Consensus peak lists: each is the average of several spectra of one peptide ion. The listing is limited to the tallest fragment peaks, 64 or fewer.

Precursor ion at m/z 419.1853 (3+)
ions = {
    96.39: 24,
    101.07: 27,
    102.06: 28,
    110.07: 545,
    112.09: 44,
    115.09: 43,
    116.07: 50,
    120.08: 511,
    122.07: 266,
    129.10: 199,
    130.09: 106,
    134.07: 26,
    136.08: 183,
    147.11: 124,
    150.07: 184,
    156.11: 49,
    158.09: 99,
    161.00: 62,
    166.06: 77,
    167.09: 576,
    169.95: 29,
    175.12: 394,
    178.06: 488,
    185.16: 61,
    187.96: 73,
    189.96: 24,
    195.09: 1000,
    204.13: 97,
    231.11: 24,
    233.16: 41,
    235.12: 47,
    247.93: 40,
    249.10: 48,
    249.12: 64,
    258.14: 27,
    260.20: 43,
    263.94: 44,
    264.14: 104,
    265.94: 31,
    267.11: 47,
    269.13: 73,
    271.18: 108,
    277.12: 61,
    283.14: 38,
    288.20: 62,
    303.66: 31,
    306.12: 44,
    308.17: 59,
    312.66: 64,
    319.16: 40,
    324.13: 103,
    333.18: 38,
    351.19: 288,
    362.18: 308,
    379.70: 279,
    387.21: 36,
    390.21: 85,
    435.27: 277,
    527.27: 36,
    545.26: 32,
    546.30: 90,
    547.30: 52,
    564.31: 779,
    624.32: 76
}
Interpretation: FYAQHGM(+15.99)EEK (possible, 60%)
Explained peaks:
- 101.07: immonium Q
- 102.06: immonium E
- 110.07: immonium H
- 120.08: immonium F
- 129.10: y1-H2O
- 130.09: y1-NH3
- 136.08: immonium Y
- 147.11: y1
- 258.14: y2-H2O
- 283.14: a2
- 545.26: y5-CH4SO

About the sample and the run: Sample origin: Escherichia coli. The fragmentation method was HCD.